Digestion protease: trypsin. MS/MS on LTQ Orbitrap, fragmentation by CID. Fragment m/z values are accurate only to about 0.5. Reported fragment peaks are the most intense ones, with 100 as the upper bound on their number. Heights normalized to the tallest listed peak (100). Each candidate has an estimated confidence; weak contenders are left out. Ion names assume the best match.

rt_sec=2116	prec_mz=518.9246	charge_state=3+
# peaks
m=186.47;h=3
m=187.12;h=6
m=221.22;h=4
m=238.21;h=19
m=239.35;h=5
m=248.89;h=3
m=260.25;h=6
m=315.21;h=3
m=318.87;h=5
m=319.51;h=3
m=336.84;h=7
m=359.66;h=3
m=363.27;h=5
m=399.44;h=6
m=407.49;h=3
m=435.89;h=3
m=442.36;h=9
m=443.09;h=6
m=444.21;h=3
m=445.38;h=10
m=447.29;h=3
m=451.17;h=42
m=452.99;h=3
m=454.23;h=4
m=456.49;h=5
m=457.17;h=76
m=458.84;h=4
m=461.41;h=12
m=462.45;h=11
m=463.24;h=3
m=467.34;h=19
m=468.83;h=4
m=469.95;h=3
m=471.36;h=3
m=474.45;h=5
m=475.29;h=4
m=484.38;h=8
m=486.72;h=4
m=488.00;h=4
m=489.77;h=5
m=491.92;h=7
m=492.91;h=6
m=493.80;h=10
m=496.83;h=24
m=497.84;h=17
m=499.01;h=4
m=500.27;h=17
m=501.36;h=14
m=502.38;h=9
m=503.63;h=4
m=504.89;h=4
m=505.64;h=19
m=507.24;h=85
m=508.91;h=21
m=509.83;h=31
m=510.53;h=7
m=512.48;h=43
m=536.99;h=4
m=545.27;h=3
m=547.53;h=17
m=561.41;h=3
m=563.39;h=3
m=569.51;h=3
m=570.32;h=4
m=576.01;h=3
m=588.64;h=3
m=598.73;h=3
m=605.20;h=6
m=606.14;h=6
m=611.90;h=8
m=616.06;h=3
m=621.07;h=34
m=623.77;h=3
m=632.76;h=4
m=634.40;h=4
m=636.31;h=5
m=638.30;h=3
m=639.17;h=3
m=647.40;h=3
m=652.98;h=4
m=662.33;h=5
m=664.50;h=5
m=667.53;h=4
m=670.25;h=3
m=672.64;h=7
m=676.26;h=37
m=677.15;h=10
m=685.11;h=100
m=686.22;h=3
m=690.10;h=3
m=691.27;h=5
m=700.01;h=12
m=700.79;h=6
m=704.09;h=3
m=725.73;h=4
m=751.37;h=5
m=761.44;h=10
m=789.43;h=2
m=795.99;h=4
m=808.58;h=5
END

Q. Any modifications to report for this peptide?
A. Yes. Modification list: oxidation on M4.

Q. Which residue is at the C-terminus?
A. Arginine, written R.

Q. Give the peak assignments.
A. y5 (636.31), y6 (751.37), y8 2+ (461.41), y9 2+ (496.83), y10 2+ (547.53), y11 2+ (621.07), y12 2+ (685.11), y12 3+ (457.17), y13 3+ (500.27), b2 (187.12), b3 (315.21), b7 (691.27), y11-H2O 2+ (611.90), b9-H2O 2+ or y12-H2O 3+ (451.17)

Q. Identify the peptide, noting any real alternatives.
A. GEQM(+15.99)TAGLDGYIKR [0.99]

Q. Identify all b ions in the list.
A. b2, b3 and b7.

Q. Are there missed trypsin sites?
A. Missed after K13; count 1.